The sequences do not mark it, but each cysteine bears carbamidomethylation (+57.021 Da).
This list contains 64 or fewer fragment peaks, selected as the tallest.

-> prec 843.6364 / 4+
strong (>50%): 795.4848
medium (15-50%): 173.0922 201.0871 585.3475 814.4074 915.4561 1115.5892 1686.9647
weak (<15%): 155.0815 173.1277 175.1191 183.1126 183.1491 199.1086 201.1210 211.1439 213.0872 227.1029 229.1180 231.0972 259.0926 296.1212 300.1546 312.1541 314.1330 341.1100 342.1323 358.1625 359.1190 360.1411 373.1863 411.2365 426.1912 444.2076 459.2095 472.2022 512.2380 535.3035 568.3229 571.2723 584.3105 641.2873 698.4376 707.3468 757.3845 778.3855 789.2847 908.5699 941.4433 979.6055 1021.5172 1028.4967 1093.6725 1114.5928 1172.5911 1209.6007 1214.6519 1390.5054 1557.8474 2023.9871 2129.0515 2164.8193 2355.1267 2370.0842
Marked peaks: 175.1191: y1 | 585.3475: y5 | 698.4376: y6 | 795.4848: y7 | 908.5699: y8 | 979.6055: y9 | 201.0871: b2 | 300.1546: b3 | 568.3229: y5-NH3 | 512.2380: b5-H2O | 173.0922: a2 | 183.1491: int LP-CO | 211.1439: int LP | 213.0872: int TE-H2O | 229.1180: int EV | 231.0972: int TE | 259.0926: int EE | 342.1323: int TEE-H2O | 358.1625: int EEV | 360.1411: int TEE | 411.2365: int PANK | 444.2076: int GKEE | 459.2095: int EVTE
Putative IDs:
1. AEVTEEVEDGKEEDDDEETENALPIPANKR [fairly high, 90%]
PTMs: none | Chemical formula: C138H219N37O61 | Error: -0.2 ppm | Share of listed intensity explained: 51% | Bond coverage: 8 of 29

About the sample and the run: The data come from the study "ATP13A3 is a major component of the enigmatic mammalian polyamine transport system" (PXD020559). Material from Cricetulus griseus was analysed. The study asks why mutant Chinese hamster ovary cells (CHO-MG) take up less polyamine and resist the polyamine synthesis inhibitor MGBG. Label-free membrane proteomics compared four biological replicates each of wild-type CHO and CHO-MG cells, alongside genome sequencing and knockdown or complementation of ATP13A3. Conditions of this sample: strain: CHO cells; material: cells; extract: membrane fraction. The digesting enzyme was trypsin. Mass spectrometer used: Q Exactive HF. Processing: isotope clusters collapsed and converted to charge 1; other peaks left as measured.